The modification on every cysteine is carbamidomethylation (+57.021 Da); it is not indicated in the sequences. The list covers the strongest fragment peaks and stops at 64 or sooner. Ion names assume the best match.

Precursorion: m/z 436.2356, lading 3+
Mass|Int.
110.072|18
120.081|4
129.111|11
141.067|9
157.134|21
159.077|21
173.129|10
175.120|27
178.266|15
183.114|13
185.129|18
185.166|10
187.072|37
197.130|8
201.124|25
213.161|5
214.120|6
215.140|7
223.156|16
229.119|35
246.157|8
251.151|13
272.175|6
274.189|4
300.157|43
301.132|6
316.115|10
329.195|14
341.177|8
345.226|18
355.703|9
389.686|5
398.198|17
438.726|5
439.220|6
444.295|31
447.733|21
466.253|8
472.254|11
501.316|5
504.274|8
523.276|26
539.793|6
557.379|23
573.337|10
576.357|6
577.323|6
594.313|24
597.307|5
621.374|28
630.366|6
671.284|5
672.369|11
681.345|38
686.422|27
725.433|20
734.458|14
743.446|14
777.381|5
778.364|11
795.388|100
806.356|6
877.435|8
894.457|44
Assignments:
imm(H)	110.072
internal-SA-18	141.067
internal-AL-28	157.134
internal-SA	159.077
y1	175.120
internal-AL	185.129
internal-LV-28	185.166
internal-DA	187.072
a2	201.124
internal-LV	213.161
internal-VN	214.120
b2	229.119
y2	272.175
b3	300.157
y3	329.195
y7(2+)	341.177
y8-17(2+)	389.686
y8(2+)	398.198
y9-18(2+)	438.726
y9-17(2+)	439.220
y9(2+)	447.733
y4	466.253
y10(2+)	504.274
y5	523.276
y11(2+)	539.793
y6	594.313
y12(2+)	597.307
y7	681.345
y8-18	777.381
y8-17	778.364
y8	795.388
y9-17	877.435
y9	894.457
Best candidate: IDALVNSAGHGPR - 0.99
Theoretical neutral mass: 1305.6789 Da
Error: +4.6 ppm
Explained intensity: 63%
Bonds covered: 12 of 12
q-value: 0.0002
Protein: Probable oxidoreductase protein (RHE_PF00008, Q2JZT4)
Neutral mass: 1305.685 Da
Residues the ladder does not order: none

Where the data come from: The material is from Rhizobium etli CFN 42. Protein cleavage by trypsin. Instrument: LTQ, HCD.